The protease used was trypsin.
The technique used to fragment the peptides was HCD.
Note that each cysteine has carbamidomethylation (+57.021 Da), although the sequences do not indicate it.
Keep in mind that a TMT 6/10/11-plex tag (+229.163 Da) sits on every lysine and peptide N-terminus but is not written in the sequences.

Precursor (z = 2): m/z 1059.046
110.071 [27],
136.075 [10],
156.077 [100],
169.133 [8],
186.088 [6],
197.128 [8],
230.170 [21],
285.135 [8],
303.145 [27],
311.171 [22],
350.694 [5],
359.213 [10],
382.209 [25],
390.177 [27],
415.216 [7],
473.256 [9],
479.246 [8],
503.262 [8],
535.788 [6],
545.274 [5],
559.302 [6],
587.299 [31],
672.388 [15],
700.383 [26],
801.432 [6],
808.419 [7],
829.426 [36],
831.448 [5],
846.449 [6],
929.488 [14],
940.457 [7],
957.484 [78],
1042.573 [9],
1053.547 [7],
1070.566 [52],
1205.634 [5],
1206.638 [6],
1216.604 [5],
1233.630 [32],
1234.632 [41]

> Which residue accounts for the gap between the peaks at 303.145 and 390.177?
The spacing comes out at 87.032. That corresponds to serine (S), residue mass 87.032.

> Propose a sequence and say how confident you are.
ENNIEQIYPVNAISFH
Posterior probability: 0.99

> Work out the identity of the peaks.
y1	156.08
y2	303.15
y3	390.18
y4	503.26
b1	359.21
b2	473.26
b3	587.30
b4	700.38
b5	829.43
b6	957.48
b7	1070.57
b8	1233.63
y2-H2O	285.14
b6-NH3	940.46
b7-NH3	1053.55
b8-NH3	1216.60
a3	559.30
a4	672.39
a5	801.43
a6	929.49
a7	1042.57
a8	1205.63
PV-CO internal	169.13
NA internal	186.09
PV internal	197.13
PVN internal	311.17
PVNA internal	382.21
immonium H	110.07
immonium Y	136.08
cleaved tag	230.17
a8 isotope	1206.64
b8 isotope	1234.63

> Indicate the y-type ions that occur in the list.
y1, y2, y3 and y4.

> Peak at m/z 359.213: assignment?
The signal at m/z 359.213 is annotated b1: the first residue (E), charge 1+.